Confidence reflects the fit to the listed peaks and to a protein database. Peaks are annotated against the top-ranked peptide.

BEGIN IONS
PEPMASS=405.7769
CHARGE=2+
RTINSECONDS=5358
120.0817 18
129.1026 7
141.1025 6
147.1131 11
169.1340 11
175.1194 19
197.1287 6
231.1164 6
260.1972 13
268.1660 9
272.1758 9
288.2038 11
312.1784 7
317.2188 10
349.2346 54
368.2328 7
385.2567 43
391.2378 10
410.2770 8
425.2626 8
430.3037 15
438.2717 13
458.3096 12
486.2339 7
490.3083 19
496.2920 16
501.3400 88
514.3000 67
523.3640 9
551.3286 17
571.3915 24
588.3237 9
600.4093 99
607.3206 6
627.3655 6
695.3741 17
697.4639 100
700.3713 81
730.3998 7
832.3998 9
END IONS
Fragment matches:
ion	m/z
y1-H2O	129.1026
y1	147.1131
internal PV-CO	169.1340
internal PV	197.1287
y2	260.1972
internal PVA	268.1660
y3	317.2188
y7++	349.2346
y4	430.3037
internal PVALG	438.2717
y5	501.3400
y6	600.4093
y7	697.4639
ID: IPVALGLK (confidence 0.99)
Calculated monoisotopic mass: 809.5375 Da; Precursor error: +2.2 ppm; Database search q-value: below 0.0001; Neutral mass: 809.539 Da

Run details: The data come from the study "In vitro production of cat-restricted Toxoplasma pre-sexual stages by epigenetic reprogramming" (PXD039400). Species listed for the study: Homo sapiens and Toxoplasma gondii RH. Sample conditions: strain: RH AP2XII-1 mAID / AP2XI-2 mAID; material: infected human foreskin fibroblast cells; genotype: AP2XII-1 and AP2XI-2 conditional double knockdown (auxin-inducible degron); treatment: indole-3-acetic acid (AP2 depletion); time: 48 h; medium: DMEM with 10% fetal bovine serum. The peptides result from digestion with trypsin. Mass spectrometer used: Q Exactive HF.